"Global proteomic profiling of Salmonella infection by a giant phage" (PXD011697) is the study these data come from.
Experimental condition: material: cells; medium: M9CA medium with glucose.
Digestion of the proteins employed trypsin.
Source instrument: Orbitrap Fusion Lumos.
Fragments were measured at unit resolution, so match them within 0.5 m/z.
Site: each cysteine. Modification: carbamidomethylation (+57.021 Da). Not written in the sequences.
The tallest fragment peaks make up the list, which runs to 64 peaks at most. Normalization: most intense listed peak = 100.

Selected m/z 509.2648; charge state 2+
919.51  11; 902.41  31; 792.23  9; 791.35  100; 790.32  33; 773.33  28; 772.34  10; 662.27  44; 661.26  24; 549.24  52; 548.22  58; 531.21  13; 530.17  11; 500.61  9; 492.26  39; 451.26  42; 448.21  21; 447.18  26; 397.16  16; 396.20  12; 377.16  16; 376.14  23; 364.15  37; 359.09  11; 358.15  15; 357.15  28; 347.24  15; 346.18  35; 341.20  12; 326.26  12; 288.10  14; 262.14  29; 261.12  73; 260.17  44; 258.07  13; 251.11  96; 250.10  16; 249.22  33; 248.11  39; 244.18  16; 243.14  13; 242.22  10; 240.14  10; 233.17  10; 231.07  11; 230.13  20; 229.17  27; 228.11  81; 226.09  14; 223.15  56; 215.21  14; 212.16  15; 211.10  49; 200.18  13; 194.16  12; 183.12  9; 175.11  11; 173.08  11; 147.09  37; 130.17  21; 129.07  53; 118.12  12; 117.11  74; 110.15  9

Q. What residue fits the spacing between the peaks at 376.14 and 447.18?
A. Between the peaks lies a gap of 71.04, matching alanine (A), for which the residue mass is 71.04.

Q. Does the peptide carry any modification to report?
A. No.

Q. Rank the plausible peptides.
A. VQEITADNK, probability 99%

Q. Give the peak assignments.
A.
129.07	y1-H2O
147.09	y1
200.18	a2
211.10	b2-NH3
228.11	b2
243.14	y2-H2O
261.12	y2
357.15	b3
376.14	y3
447.18	y4
531.21	y5-NH3
548.22	y5
661.26	y6
772.34	y7-H2O
773.33	y7-NH3
790.32	y7